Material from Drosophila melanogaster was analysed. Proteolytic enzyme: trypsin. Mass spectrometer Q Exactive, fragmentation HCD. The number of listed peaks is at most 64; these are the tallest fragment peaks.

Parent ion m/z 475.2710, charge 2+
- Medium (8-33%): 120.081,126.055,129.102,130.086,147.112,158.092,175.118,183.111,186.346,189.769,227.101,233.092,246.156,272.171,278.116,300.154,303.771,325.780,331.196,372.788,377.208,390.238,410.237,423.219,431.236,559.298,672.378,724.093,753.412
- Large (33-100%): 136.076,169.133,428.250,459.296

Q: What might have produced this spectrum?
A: VPPEVPPSK
Probability: 0.98

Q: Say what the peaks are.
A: 129.102 (y1-H2O); 130.086 (y1-NH3); 147.112 (y1); 169.133 (a2); 331.196 (y3); 377.208 (y7^2+); 410.237 (y4-H2O); 423.219 (b4); 428.250 (y4); 753.412 (y7)

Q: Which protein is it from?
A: Neither inactivation nor afterpotential protein C (ninaC, P10676), residues 551 to 559.

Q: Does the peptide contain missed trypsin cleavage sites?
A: Missed sites: 0.

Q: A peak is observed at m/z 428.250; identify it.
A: Ion: y4. m/z: 428.250. Corresponds to the last 4 residues (PPSK), charge 1+.